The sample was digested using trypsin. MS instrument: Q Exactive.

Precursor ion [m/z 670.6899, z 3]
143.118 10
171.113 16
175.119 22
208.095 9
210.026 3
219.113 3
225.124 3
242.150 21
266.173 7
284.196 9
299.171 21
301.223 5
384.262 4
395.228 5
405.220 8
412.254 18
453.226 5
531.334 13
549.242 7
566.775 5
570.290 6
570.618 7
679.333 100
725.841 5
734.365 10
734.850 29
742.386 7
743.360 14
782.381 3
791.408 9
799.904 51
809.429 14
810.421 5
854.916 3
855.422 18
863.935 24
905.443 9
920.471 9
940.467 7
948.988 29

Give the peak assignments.
175.119 [y1] | 531.334 [y4] | 266.173 [y4++] | 809.429 [y6] | 405.220 [y6++] | 566.775 [y9++] | 679.333 [y11++] | 743.360 [y12++] | 799.904 [y13++] | 863.935 [y14++] | 920.471 [y15++] | 948.988 [y16++] | 171.113 [b2] | 284.196 [b3] | 412.254 [b4] | 791.408 [y6-H2O] | 734.365 [y12-H2O++] | 734.850 [y12-NH3++] | 854.916 [y14-H2O++] | 855.422 [y14-NH3++] | 940.467 [y16-NH3++] | 395.228 [b4-NH3] | 143.118 [a2] | 384.262 [a4] | 242.150 [int(LQ)] | 299.171 [int(GLQ)] | 549.242 [int(PQHAD)]

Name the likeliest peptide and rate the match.
IGLQLQPQHADYDSIRR - 99%

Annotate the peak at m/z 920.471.
The peak at m/z 920.471 comes from y15++, that is, the last 15 residues (LQLQPQHADYDSIRR), charge 2+.

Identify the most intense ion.
The peak at m/z 679.333 is assigned to y11++, which represents the last 11 residues (PQHADYDSIRR), charge 2+.

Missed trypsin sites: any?
Missed cleavages: 1; C-terminal to R16.